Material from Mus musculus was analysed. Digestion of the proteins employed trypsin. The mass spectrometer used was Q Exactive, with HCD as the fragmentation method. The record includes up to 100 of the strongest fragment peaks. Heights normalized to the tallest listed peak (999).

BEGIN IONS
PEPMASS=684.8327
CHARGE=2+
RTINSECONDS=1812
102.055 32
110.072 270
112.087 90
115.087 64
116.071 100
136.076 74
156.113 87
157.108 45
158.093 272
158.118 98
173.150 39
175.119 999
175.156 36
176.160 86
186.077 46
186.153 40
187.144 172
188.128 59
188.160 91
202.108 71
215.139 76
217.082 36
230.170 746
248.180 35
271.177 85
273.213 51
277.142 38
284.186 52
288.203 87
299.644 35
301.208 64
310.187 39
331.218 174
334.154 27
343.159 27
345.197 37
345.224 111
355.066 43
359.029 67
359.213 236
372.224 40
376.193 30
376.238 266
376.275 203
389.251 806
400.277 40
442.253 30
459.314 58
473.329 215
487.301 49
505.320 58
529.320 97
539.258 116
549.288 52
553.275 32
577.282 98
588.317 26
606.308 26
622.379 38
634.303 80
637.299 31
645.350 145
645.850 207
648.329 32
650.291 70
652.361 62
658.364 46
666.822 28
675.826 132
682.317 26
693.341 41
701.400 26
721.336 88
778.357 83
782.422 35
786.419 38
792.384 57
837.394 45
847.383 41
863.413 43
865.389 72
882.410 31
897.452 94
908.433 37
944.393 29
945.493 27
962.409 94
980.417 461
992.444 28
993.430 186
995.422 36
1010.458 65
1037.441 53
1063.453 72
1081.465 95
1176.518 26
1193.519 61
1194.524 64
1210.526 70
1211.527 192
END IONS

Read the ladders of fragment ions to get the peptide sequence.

The uncharged mass of the precursor at m/z 684.8327 (2+) is 1367.651 Da.

The y-ion series, read from the C-terminus, with a start of 19.018 (water plus a proton):
y1 175.119: +156.101 = R
y2 288.203: +113.084 = L/I
y3 389.251: +101.048 = T
y(n) 648.329: +259.078 = an unread stretch
y(n) 792.384: +144.055 = tentatively G + S, order unknown
y(n) 1010.458: +218.074 = tentatively A + M(+15.99), or M + S, order unknown
Between the last y ion and the whole peptide (MH+): 358.20 = E with the terminal +229.16

Reading from the N-terminal end, the b series starts at a proton (1.007):
b1 359.213: +358.206 = E with the terminal +229.16
b(n) 577.282: +218.069 = tentatively A + M(+15.99), or M + S, order unknown
b(n) 634.303: +57.021 = G
b(n) 721.336: +87.033 = S
b(n) 778.357: +57.021 = G
b(n) 865.389: +87.032 = S
b(n) 980.417: +115.028 = D
b(n) 1081.465: +101.048 = T
Subtracting water and the last b ion from MH+: 269.18 = tentatively L/I + R, order unknown

What the steps support is [TMT6plex]-E(218.069 Da)GSGSDTLR; they leave the rest open. I and L are not distinguished.

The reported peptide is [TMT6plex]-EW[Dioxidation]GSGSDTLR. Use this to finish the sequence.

W[Dioxidation] accounts for the 218.069 gap (calc. 218.069).
The whole peptide comes to 1367.652 Da, against 1367.651 measured.

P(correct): 0.90
Ions assigned: 175.119 is y1, 288.203 is y2, 389.251 is y3, 648.329 is y6, 792.384 is y8, 1010.458 is y9, 359.213 is b1, 577.282 is b2, 634.303 is b3, 721.336 is b4, 778.357 is b5, 865.389 is b6, 980.417 is b7, 1081.465 is b8, 157.108 is y1-H2O, 158.093 is y1-NH3, 271.177 is y2-NH3, 372.224 is y3-NH3, 992.444 is y9-H2O, 993.430 is y9-NH3, 847.383 is b6-H2O, 962.409 is b7-H2O, 1063.453 is b8-H2O, 331.218 is a1, 549.288 is a2, 606.308 is a3, 693.341 is a4, 837.394 is a6, 675.826 is p-H2O²⁺, 187.144 is internal TL-CO, 215.139 is internal TL, 217.082 is internal DT, 102.055 is Imm-E, 112.087 is Imm-R-NH3, 230.170 is whole tag